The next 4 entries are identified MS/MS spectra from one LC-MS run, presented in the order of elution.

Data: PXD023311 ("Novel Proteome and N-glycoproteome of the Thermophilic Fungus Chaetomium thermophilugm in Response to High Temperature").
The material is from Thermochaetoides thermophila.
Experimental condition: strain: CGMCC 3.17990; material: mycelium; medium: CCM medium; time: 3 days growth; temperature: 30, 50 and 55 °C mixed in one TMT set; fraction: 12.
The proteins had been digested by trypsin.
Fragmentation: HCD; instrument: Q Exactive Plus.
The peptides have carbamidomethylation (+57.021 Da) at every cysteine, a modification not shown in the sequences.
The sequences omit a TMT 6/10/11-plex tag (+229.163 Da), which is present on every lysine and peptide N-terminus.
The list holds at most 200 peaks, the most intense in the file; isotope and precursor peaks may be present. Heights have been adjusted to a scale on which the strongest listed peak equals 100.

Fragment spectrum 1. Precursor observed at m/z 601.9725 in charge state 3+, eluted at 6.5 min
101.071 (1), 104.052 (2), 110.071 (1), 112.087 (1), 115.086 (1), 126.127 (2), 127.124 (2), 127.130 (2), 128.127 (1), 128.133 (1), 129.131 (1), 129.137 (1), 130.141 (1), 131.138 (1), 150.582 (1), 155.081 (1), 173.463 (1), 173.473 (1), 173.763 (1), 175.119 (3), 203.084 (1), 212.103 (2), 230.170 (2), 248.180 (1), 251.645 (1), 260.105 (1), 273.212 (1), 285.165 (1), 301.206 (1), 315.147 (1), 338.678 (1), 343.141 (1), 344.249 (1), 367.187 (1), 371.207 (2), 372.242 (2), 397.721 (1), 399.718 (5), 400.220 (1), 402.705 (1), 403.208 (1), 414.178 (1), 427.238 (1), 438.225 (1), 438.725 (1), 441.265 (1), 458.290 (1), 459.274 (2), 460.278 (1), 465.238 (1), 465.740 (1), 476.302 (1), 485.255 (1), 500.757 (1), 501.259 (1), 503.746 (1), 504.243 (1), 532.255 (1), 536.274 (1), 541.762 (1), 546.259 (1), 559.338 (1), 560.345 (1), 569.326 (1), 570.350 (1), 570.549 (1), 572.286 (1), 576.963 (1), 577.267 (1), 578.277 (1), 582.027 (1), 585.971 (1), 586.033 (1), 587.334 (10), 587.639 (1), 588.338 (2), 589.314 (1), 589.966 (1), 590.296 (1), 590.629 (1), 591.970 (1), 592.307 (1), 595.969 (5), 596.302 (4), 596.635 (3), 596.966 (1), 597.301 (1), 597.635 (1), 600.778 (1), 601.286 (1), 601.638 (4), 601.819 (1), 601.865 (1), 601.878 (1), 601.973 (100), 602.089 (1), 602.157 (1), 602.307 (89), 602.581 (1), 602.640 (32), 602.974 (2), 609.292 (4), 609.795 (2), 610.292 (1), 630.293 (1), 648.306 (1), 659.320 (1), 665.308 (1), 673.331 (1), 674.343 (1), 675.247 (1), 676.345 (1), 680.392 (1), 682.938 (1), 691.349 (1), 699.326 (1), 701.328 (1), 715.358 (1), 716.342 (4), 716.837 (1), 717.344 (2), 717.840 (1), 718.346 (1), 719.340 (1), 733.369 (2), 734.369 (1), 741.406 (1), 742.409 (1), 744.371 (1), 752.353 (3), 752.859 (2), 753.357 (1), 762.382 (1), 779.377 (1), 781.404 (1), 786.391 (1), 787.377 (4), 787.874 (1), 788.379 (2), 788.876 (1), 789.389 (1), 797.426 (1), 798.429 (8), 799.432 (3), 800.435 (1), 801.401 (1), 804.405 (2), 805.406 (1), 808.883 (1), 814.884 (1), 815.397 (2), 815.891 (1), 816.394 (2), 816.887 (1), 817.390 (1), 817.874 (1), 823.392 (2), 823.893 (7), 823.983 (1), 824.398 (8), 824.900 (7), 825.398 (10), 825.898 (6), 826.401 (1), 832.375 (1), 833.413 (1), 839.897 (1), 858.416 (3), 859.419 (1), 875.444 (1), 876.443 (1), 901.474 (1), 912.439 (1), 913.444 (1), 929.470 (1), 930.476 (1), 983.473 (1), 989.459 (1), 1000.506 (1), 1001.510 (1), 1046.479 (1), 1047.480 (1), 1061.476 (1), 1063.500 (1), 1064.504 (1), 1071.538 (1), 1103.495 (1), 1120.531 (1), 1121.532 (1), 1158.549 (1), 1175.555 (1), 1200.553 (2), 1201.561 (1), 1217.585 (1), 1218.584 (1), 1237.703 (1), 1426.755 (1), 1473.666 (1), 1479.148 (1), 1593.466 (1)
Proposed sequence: AASQPGGMAAGSSGNRR
Match probability: 99%
PTMs: only the fixed ones; Monoisotopic mass: 1802.9009 Da; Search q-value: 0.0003
Matched peaks: 101.07 [imm Q], 104.05 [imm M], 112.09 [imm R-NH3], 126.13 [tag reporter], 127.12 [tag reporter], 127.13 [tag reporter], 128.13 [tag reporter], 128.13 [tag reporter], 129.13 [tag reporter], 129.14 [tag reporter], 130.14 [tag reporter], 131.14 [tag reporter], 155.08 [int PG], 175.12 [y1], 203.08 [int MA], 212.10 [int PGG], 230.17 [cleaved tag], 251.65 [y4^2], 260.11 [int GMA], 273.21 [a1], 301.21 [b1], 338.68 [y6^2], 343.14 [int PGGM], 344.25 [a2], 367.19 [y7^2], 372.24 [b2], 402.71 [y8^2], 403.21 [y8^2+i], 414.18 [int PGGMA], 438.23 [y9^2], 438.73 [y9^2+i], 441.27 [b3-H2O], 459.27 [b3], 460.28 [b3+i], 485.26 [y4-NH3], 503.75 [y10^2], 532.26 [y11^2], 559.34 [a4], 560.35 [a4+i], 569.33 [b4-H2O], 572.29 [y5-NH3], 587.33 [b4], 588.34 [b4+i], 589.31 [y5], 595.97 [precursor-H2O^3], 596.30 [precursor-H2O^3+i], 596.64 [precursor-H2O^3+2i], 596.97 [precursor-H2O^3+3i], 601.97 [precursor^3], 602.31 [precursor^3+i], 602.64 [precursor^3+2i], 602.97 [precursor^3+3i], 609.29 [y13^2], 609.80 [y13^2+i], 610.29 [y13^2+2i], 659.32 [y6-NH3], 676.35 [y6], 715.36 [y7-H2O], 716.34 [y7-NH3], 717.34 [y7-NH3+i], 718.35 [y7-NH3+2i], 733.37 [y7], 734.37 [y7+i], 741.41 [b6], 742.41 [b6+i], 752.35 [y16^2], 752.86 [y16^2+i], 753.36 [y16^2+2i], 781.40 [b7-NH3], 786.39 [y8-H2O], 787.38 [y8-NH3], 788.38 [y8-NH3+i], 789.39 [y8-NH3+2i], 798.43 [b7], 799.43 [b7+i], 800.44 [b7+2i], 804.41 [y8], 805.41 [y8+i], 815.40 [b16^2], 815.89 [b16^2+i], 816.39 [b16^2+2i], 858.42 [y9-NH3], 859.42 [y9-NH3+i], 875.44 [y9], 876.44 [y9+i], 901.47 [a8], 912.44 [b8-NH3], 929.47 [b8], 930.48 [b8+i], 983.47 [b9-NH3], 989.46 [y10-NH3], 1000.51 [b9], 1001.51 [b9+i], 1046.48 [y11-NH3], 1047.48 [y11-NH3+i], 1063.50 [y11], 1064.50 [y11+i], 1071.54 [b10], 1103.50 [y12-NH3], 1120.53 [y12], 1121.53 [y12+i], 1200.55 [y13-NH3], 1201.56 [y13-NH3+i], 1217.59 [y13], 1218.58 [y13+i]

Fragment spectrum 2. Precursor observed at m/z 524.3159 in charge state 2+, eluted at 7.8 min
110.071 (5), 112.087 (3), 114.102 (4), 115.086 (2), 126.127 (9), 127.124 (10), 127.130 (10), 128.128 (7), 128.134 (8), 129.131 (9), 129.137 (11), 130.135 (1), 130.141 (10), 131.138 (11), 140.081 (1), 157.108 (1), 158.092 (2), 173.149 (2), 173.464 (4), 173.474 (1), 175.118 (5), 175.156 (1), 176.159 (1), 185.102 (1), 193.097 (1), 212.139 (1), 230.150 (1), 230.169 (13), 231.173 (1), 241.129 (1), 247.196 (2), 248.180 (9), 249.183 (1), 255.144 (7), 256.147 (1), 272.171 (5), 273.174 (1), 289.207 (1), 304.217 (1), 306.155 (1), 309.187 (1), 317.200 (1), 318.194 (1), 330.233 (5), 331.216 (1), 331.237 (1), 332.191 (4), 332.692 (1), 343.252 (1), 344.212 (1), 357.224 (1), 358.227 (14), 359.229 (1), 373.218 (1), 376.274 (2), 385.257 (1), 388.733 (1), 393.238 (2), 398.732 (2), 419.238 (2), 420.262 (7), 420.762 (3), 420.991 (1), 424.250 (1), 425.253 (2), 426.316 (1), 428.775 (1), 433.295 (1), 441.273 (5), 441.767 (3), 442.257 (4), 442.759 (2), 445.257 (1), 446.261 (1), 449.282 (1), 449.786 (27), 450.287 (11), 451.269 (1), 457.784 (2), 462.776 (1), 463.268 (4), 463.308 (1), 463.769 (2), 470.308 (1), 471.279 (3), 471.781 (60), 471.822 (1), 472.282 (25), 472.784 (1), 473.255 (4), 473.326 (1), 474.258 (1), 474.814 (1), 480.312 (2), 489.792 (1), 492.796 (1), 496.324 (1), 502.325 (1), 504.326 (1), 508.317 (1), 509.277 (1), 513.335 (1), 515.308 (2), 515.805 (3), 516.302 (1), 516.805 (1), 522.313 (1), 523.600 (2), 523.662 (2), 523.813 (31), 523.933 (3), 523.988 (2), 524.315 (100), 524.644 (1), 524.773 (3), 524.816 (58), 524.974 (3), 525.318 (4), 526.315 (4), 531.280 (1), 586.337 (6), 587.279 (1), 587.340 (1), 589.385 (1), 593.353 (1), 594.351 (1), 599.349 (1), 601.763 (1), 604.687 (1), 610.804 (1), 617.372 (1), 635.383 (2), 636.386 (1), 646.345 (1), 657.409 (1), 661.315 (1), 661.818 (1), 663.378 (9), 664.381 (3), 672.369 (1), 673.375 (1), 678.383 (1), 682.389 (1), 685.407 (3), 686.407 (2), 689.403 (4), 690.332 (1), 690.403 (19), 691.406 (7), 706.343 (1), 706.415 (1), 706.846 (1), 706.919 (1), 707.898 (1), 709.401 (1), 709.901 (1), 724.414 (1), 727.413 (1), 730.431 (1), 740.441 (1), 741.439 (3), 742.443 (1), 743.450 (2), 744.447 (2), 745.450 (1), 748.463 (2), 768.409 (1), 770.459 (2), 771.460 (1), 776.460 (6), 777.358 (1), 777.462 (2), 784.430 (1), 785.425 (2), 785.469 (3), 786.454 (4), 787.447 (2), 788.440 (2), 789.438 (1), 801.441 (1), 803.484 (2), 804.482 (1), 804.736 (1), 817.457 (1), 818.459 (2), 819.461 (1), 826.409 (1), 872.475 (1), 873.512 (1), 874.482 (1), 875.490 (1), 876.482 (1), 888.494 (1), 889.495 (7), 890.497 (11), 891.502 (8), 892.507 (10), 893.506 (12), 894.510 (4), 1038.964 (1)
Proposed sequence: QPAHIPR
Match probability: 98%
PTMs: only the fixed ones; Monoisotopic mass: 1046.6188 Da; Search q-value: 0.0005
Matched peaks: 110.07 [imm H], 112.09 [imm R-NH3], 126.13 [tag reporter], 127.12 [tag reporter], 127.13 [tag reporter], 128.13 [tag reporter], 128.13 [tag reporter], 129.13 [tag reporter], 129.14 [tag reporter], 130.14 [tag reporter], 130.14 [tag reporter], 131.14 [tag reporter], 157.11 [y1-H2O], 158.09 [y1-NH3], 175.12 [y1], 230.17 [cleaved tag], 231.17 [cleaved tag+i], 255.14 [y2-NH3], 256.15 [y2-NH3+i], 272.17 [y2], 273.17 [y2+i], 306.16 [int PAH], 330.23 [a1], 331.24 [a1+i], 332.19 [b4^2], 332.69 [b4^2+i], 358.23 [b1], 359.23 [b1+i], 385.26 [y3], 388.73 [b5^2], 419.24 [int PAHI], 515.31 [precursor-H2O^2], 515.81 [precursor-NH3^2], 516.30 [precursor-NH3^2+i], 516.81 [precursor-NH3^2+2i], 522.31 [y4], 524.32 [precursor^2], 524.82 [precursor^2+i], 525.32 [precursor^2+2i], 526.32 [b3], 593.35 [y5], 635.38 [a4], 636.39 [a4+i], 646.35 [b4-NH3], 663.38 [b4], 664.38 [b4+i], 690.40 [y6], 691.41 [y6+i], 748.46 [a5], 776.46 [b5], 777.46 [b5+i], 873.51 [b6]

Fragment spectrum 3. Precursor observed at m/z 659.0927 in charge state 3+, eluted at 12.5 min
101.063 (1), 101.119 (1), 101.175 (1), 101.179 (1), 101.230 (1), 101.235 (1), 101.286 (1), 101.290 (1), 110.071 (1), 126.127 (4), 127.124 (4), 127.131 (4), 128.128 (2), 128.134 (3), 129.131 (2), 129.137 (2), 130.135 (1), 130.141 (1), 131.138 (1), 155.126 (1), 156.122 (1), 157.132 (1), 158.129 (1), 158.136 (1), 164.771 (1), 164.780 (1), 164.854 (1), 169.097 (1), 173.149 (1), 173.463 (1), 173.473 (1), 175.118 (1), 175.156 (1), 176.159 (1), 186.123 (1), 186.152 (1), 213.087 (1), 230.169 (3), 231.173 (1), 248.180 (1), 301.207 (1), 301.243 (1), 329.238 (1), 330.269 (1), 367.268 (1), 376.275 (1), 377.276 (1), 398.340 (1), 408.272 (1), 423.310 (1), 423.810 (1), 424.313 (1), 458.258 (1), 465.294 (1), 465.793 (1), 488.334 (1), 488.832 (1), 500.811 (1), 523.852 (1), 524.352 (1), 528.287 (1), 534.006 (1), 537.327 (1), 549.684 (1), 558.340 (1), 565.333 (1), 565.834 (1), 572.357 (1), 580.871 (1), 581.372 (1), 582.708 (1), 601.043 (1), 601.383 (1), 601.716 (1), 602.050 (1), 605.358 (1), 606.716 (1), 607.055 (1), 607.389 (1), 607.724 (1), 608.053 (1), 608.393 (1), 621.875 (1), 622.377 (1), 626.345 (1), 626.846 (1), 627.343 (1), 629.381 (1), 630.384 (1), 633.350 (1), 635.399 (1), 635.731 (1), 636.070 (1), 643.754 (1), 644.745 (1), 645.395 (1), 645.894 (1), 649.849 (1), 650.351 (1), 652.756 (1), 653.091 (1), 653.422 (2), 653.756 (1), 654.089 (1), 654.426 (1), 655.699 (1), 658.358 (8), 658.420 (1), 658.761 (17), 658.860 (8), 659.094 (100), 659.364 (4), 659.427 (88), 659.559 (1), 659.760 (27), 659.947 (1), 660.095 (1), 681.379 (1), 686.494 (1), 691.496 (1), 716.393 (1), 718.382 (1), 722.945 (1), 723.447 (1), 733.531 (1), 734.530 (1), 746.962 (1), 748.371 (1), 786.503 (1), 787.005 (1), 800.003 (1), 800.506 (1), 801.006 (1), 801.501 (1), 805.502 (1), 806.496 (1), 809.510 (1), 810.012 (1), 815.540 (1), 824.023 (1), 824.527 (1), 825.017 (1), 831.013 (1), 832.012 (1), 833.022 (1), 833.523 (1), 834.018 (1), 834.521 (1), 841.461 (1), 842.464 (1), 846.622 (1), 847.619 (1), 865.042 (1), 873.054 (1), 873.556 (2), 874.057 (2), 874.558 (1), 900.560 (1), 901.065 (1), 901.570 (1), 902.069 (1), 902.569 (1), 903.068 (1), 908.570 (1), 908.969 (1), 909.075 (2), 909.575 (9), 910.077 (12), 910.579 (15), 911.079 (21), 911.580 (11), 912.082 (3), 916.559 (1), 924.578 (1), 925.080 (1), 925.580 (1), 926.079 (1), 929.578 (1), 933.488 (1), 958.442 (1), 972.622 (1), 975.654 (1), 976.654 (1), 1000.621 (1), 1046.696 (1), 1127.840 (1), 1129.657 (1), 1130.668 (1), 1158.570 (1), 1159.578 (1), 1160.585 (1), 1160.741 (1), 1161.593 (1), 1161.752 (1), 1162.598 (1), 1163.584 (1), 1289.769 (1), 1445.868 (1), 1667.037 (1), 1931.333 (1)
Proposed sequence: VKENAELKK
Match probability: 90%
PTMs: only the fixed ones; Monoisotopic mass: 1974.2649 Da; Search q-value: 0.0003
Matched peaks: 126.13 [tag reporter], 127.12 [tag reporter], 127.13 [tag reporter], 128.13 [tag reporter], 128.13 [tag reporter], 129.13 [tag reporter], 129.14 [tag reporter], 130.14 [tag reporter], 130.14 [tag reporter], 131.14 [tag reporter], 230.17 [cleaved tag], 231.17 [cleaved tag+i], 301.24 [a1], 329.24 [b1], 367.27 [y2^2], 376.28 [y1], 377.28 [y1+i], 408.27 [b3^2], 423.81 [y3^2], 424.31 [y3^2+i], 465.29 [b4^2], 465.79 [b4^2+i], 488.33 [y4^2], 488.83 [y4^2+i], 500.81 [b5^2], 523.85 [y5^2], 524.35 [y5^2+i], 549.68 [y8^3], 565.33 [b6^2], 565.83 [b6^2+i], 572.36 [y6-NH3^2], 580.87 [y6^2], 581.37 [y6^2+i], 621.88 [b7^2], 622.38 [b7^2+i], 645.40 [y7^2], 645.89 [y7^2+i], 653.09 [precursor-H2O^3], 653.42 [precursor-NH3^3], 653.76 [precursor-NH3^3+i], 654.09 [precursor-NH3^3+2i], 654.43 [precursor-NH3^3+3i], 659.09 [precursor^3], 659.43 [precursor^3+i], 659.76 [precursor^3+2i], 660.10 [precursor^3+3i], 686.49 [b2], 733.53 [y2], 734.53 [y2+i], 800.51 [b8^2], 801.01 [b8^2+i], 801.50 [b8^2+2i], 815.54 [b3], 824.02 [y8^2], 824.53 [y8^2+i], 846.62 [y3], 847.62 [y3+i], 929.58 [b4], 972.62 [a5], 975.65 [y4], 976.65 [y4+i], 1000.62 [b5], 1046.70 [y5], 1129.66 [b6], 1130.67 [b6+i], 1160.74 [y6], 1161.75 [y6+i], 1289.77 [y7]

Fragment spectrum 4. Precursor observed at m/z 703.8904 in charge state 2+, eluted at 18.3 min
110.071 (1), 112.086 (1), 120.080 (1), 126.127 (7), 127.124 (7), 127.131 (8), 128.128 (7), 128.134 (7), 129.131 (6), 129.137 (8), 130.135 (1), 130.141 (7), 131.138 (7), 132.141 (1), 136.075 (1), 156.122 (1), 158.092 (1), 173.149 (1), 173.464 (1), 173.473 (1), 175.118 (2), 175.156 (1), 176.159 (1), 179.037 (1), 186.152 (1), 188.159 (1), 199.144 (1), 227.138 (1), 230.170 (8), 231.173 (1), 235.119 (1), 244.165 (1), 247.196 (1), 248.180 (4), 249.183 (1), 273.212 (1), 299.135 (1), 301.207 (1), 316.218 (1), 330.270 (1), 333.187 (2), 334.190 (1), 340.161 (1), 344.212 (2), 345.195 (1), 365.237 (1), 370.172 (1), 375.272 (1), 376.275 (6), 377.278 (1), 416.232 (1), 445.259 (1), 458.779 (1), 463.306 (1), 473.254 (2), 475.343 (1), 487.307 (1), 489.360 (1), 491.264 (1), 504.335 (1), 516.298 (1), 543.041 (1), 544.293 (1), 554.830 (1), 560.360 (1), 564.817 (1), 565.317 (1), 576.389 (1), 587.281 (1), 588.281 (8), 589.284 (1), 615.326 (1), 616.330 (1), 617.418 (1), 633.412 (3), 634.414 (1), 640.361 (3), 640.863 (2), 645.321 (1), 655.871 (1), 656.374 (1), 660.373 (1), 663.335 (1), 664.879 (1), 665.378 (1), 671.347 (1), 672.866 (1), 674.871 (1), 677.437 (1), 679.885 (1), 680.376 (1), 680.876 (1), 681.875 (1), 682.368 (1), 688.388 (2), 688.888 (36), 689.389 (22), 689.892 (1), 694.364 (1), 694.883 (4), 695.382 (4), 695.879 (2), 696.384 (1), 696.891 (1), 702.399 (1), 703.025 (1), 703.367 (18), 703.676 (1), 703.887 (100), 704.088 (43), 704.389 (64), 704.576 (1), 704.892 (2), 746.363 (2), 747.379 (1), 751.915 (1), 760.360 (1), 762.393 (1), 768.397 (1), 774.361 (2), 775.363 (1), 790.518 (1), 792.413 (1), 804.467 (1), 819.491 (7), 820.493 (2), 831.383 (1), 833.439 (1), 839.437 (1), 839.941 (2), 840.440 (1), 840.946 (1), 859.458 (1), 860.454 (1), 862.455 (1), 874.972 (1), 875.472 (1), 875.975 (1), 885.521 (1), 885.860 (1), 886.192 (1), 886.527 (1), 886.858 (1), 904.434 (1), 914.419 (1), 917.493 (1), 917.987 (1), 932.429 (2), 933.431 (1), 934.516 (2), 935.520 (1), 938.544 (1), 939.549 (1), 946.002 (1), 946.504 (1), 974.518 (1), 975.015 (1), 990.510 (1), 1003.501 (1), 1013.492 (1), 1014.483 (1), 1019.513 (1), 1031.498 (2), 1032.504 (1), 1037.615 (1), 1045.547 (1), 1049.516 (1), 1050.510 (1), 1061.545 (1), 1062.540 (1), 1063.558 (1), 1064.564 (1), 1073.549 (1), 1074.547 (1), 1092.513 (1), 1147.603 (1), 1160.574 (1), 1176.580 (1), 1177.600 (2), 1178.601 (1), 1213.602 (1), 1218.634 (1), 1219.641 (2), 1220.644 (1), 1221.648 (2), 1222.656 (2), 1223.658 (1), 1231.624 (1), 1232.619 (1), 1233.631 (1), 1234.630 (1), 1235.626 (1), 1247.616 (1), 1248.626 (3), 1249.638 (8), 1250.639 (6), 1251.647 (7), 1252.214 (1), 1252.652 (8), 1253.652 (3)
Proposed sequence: NEDWGTVK
Match probability: 90%
PTMs: only the fixed ones; Monoisotopic mass: 1405.7607 Da; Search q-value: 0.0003
Matched peaks: 126.13 [tag reporter], 127.12 [tag reporter], 127.13 [tag reporter], 128.13 [tag reporter], 128.13 [tag reporter], 129.13 [tag reporter], 129.14 [tag reporter], 130.14 [tag reporter], 130.14 [tag reporter], 131.14 [tag reporter], 132.14 [tag reporter+i], 230.17 [cleaved tag], 231.17 [cleaved tag+i], 316.22 [a1], 344.21 [b1], 376.28 [y1], 377.28 [y1+i], 445.26 [a2], 473.25 [b2], 475.34 [y2], 576.39 [y3], 588.28 [b3], 589.28 [b3+i], 633.41 [y4], 634.41 [y4+i], 694.88 [precursor-H2O^2], 695.38 [precursor-H2O^2+i], 695.88 [precursor-H2O^2+2i], 696.38 [precursor-H2O^2+3i], 703.89 [precursor^2], 704.39 [precursor^2+i], 704.89 [precursor^2+2i], 746.36 [a4], 774.36 [b4], 775.36 [b4+i], 819.49 [y5], 820.49 [y5+i], 831.38 [b5], 904.43 [a6], 914.42 [b6-H2O], 917.49 [y6-NH3], 932.43 [b6], 933.43 [b6+i], 934.52 [y6], 935.52 [y6+i], 1003.50 [a7], 1013.49 [b7-H2O], 1031.50 [b7], 1032.50 [b7+i], 1045.55 [y7-H2O], 1063.56 [y7], 1064.56 [y7+i]